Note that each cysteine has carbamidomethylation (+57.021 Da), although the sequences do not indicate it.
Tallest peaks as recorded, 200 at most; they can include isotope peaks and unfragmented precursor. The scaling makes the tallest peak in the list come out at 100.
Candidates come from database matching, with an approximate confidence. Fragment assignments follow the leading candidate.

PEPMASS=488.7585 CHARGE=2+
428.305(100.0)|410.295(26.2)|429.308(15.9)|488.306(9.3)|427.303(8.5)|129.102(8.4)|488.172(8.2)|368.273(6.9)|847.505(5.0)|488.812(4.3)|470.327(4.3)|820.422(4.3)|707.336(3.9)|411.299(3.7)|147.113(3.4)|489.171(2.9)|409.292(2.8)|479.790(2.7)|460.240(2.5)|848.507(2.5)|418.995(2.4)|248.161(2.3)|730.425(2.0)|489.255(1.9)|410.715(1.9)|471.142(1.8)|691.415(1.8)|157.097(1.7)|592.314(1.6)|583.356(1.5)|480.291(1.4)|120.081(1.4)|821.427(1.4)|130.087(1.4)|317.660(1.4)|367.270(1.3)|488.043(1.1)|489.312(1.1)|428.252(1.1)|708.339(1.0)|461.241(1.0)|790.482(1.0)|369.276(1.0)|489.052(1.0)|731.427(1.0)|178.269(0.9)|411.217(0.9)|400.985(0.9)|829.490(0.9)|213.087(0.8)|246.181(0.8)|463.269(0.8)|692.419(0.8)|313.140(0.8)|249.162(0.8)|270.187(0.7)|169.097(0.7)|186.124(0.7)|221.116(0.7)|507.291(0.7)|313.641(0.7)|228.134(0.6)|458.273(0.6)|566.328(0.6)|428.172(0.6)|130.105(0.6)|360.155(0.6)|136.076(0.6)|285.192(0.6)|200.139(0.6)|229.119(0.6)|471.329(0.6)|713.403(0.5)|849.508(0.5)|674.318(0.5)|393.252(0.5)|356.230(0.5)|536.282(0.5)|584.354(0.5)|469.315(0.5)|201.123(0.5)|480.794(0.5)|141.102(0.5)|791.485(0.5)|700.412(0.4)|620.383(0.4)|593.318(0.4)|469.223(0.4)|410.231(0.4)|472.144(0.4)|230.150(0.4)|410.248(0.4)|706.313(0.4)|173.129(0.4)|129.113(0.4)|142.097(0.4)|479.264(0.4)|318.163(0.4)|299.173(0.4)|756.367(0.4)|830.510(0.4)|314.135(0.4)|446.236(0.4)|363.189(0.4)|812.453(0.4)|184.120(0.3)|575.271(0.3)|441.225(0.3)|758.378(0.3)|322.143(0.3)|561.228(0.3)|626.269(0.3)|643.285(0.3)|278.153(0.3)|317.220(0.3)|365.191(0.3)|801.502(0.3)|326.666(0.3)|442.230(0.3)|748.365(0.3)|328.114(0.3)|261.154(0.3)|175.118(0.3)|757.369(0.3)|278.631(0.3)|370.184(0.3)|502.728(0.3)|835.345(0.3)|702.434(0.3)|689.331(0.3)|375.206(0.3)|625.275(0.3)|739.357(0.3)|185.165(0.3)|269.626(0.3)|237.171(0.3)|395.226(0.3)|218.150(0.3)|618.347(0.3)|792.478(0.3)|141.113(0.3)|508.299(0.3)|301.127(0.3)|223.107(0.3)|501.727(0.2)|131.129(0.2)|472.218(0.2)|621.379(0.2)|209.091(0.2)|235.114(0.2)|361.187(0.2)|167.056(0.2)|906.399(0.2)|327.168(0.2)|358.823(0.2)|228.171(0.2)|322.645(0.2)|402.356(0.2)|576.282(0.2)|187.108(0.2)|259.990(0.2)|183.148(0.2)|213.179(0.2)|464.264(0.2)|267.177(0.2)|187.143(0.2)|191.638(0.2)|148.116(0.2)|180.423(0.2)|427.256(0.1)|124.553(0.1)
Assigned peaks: 129.102 = a2, 130.087 = y1-NH3, 130.105 = a2 13C, 147.113 = y1, 148.116 = y1 13C, 157.097 = b2, 200.139 = a3, 228.134 = b3, 230.150 = y2-H2O, 248.161 = y2, 249.162 = y2 13C, 363.189 = y3, 410.715 = y7^2, 411.217 = y7^2 13C, 428.252 = b5, 820.422 = y7, 821.427 = y7 13C
Ranking:
#1 GVAISWDTK (90%)
PTMs: none; Monoisotopic mass: 975.5025 Da; Explained intensity: 10%; Cleavages seen: 6 of 8; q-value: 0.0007; From protein: Protein FAM170A (Fam170a, Q66LM6); Taxon: Mus musculus; Measured neutral mass: 975.502 Da; Residues the ladder does not order: G1-V2, I4-S5

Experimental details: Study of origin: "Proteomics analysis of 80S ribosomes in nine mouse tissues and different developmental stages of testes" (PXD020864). Source organism: Mus musculus. Sample conditions: material: kidney; time: adult; extract: 80S ribosome (monosome) proteins. Proteolysis was carried out with trypsin. The measurements used Orbitrap Fusion Lumos as the mass spectrometer and HCD for fragmentation.